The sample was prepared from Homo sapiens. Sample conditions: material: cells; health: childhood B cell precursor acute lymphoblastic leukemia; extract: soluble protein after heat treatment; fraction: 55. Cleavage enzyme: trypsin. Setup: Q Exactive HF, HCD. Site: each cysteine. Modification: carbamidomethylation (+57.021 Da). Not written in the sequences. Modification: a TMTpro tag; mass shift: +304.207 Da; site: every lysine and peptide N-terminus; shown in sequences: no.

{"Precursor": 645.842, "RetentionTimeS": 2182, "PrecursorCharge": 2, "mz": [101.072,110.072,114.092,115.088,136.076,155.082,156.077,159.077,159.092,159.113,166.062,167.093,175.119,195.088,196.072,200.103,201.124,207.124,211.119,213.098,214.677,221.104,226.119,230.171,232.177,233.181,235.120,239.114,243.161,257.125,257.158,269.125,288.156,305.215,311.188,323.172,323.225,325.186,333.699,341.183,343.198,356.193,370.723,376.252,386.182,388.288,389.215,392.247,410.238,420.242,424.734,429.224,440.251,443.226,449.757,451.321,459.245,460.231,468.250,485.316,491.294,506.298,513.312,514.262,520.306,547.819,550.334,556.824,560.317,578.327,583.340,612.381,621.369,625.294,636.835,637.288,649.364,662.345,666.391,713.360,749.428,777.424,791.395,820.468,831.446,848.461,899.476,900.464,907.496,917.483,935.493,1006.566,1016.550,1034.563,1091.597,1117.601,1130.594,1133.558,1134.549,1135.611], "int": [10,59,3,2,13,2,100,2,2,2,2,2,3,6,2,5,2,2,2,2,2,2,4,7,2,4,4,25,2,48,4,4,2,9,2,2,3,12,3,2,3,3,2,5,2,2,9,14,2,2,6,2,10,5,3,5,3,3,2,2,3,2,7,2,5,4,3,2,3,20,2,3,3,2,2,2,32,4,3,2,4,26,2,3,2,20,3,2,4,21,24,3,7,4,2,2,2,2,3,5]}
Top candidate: SWAQASVTH
Confidence: secure
Modified residues: only the fixed ones
Chemical formula: C51[13C]7H88N14[15N]2O17
Calculated mass: 1289.6689 Da
Explained intensity: 69%
Bonds covered: 8 of 8
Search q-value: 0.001
Protein match: Protein PRRC2A (PRRC2A, P48634)
Location: 141-149
Taxon: Homo sapiens
Observed mass: 1289.669 Da
Specificity: one end was not made by the enzyme
Order taken from the database: none
Peaks accounted for: 156.077 y1, 110.072 immonium H, 257.125 y2, 649.364 b3, 777.424 b4, 239.114 y2-H2O, 935.493 b6, 917.483 b6-H2O, 848.461 b5, 578.327 b2, 392.247 b1, 101.072 immonium Q, 305.215 whole tag, 1016.550 b7-H2O, 200.103 int. AQ, 443.226 y4, 1135.611 b8, 1034.563 b7, 907.496 a6, 749.428 a4, 550.334 a2, 621.369 a3, 356.193 y3, 1006.566 a7, 560.317 b2-H2O, 820.468 a5, 201.124 int. VT, 514.262 y5, 288.156 int. SVT, 1117.601 b8-H2O, 159.077 int. AS, 386.182 int. WAQ, 159.092 immonium W, 625.294 y6-NH3, 636.835 parent-H2O(2+), 713.360 y7